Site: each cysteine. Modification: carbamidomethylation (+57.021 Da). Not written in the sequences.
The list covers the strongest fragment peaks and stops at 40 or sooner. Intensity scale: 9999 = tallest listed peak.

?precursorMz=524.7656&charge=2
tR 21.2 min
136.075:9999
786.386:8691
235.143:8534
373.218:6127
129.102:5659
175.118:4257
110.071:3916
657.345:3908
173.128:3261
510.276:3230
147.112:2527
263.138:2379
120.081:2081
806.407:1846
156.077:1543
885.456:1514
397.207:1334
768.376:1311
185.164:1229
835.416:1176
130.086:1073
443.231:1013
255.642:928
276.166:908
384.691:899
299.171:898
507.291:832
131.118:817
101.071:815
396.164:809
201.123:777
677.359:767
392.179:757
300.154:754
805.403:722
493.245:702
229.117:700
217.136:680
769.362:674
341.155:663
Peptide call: YVEFHPTR
ID confidence: 0.99
Modifications: none
Error: +2.7 ppm
Intensity explained: 70%
Backbone bonds with an ion: 7 of 7
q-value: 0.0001
Source protein: N-acetylgalactosamine kinase-like (LOC116295842, A0A6P8HWA6)
Protein positions: 224-231
Order taken from the database: none
Fragment assignments: y(1) 175.12, y(2) 276.17, y(3) 373.22, y(4) 510.28, y(4)^2 255.64, y(5) 657.35, y(6) 786.39, y(7) 885.46, y(7)^2 443.23, b(2) 263.14, b(3) 392.18, y(4)-NH3 493.25, y(6)-H2O 768.38, y(6)-NH3 769.36, y(6)-H2O^2 384.69, a(2) 235.14, int VE-CO 201.12, int VE 229.12, immonium H 110.07, immonium F 120.08, immonium Y 136.08

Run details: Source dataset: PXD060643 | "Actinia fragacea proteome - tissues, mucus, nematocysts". The biological source of the sample is Actinia fragacea. SDT lysis with sonication (tissues homogenised), FASP with trypsin digestion, C18 desalting; nano-LC-MS/MS on PepMap C18 column, Q Exactive HF, positive mode, data-dependent top-15 acquisition. Recorded for this sample: material: nematocysts; extract: SDT buffer protein extract, trypsin digest. Digestion: trypsin. The instrument in this experiment was Q Exactive HF.